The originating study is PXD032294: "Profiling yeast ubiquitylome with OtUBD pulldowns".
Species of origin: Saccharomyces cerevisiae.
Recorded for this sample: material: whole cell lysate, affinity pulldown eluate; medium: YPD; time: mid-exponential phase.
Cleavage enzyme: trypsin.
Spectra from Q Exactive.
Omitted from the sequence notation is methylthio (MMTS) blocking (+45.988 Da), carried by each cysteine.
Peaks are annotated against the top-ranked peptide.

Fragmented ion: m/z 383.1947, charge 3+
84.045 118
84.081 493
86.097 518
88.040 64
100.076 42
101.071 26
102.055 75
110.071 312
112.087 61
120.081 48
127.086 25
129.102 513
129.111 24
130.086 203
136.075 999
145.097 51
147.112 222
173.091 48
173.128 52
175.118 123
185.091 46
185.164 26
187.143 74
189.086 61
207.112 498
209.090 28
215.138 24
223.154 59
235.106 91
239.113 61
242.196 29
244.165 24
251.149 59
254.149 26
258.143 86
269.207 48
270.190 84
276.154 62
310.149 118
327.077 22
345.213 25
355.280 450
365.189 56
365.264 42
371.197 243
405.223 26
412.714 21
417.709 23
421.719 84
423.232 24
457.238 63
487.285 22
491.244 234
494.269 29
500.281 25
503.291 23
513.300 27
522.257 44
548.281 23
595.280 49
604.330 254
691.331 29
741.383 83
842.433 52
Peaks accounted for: y1 +K 147.112 | y2 +E 276.154 | y4 +SQ 491.244 | y5 +I 604.330 | y6 +H 741.383 | y6^2 371.197 | y7 +T 842.433 | y7^2 421.719 | y8^2 +A 457.238 | b2 +AY 235.106 | y1-H2O 129.102 | y1-NH3 130.086 | y2-H2O 258.143 | y7-H2O^2 412.714 | a2 207.112 | internal AT-CO 145.097 | internal AT 173.091 | internal HI-CO 223.154 | internal TH 239.113 | internal HI 251.149 | internal ATH 310.149 | internal ATHI 423.232 | imm(E-H2O) 84.045 | imm(K-NH3) 84.081 | imm(L/I) 86.097 | imm(Q) 101.071 | imm(E) 102.055 | imm(H) 110.071 | imm(Y) 136.075
Suggested sequence: AYATHISQEK
Match confidence: 0.99
Other possibilities: n/a
Modifications: none
Chemical formula: C50H78N14O17
Calculated mass: 1146.5669 Da
Mass error: -4.1 ppm
Matched intensity: 76%
Protein match: ATP-dependent RNA helicase DBP7 (DBP7, P36120)
Species: Saccharomyces cerevisiae
Observed mass: 1146.562 Da
Order not shown by the fragments: A1-Y2, S7-Q8